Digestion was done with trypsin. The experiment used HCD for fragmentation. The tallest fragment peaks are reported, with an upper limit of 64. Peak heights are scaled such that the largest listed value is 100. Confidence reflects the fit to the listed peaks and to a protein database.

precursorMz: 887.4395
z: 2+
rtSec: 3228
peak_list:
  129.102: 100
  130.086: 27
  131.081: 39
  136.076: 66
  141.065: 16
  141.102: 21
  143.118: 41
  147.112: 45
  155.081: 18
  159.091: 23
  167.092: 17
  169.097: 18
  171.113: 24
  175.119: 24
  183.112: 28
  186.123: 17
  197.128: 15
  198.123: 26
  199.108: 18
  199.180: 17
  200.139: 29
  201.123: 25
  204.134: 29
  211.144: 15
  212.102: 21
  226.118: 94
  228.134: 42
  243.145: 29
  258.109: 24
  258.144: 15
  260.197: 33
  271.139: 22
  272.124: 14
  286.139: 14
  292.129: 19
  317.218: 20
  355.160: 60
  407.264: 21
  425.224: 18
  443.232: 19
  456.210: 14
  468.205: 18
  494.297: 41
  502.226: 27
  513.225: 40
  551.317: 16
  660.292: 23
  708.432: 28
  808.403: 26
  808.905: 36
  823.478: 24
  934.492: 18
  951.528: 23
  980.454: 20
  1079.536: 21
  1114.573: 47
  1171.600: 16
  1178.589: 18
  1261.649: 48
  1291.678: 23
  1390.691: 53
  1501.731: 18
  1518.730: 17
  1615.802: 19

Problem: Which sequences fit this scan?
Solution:
  [Carbamidomethyl]-TPQEFYQDTLSFLK (probable)

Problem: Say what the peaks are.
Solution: 129.102 y1-H2O; 130.086 y1-NH3; 131.081 a1; 136.076 imm Y; 147.112 y1; 228.134 a2; 260.197 y2; 355.160 internal PQE; 407.264 y3; 494.297 y4; 502.226 internal PQEF; 513.225 b4; 660.292 b5; 708.432 y6; 808.403 y13(2+); 808.905 y13(2+)+i; 934.492 y8-NH3; 951.528 y8; 1114.573 y9; 1261.649 y10; 1390.691 y11; 1501.731 y12-NH3; 1518.730 y12; 1615.802 y13

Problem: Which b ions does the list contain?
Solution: b4 and b5.

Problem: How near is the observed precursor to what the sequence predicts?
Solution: m/z (calc) = 887.4383; error = +1.3 ppm.

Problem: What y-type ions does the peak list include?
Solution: y1, y2, y3, y4, y6, y8, y9, y10, y11, y12 and y13.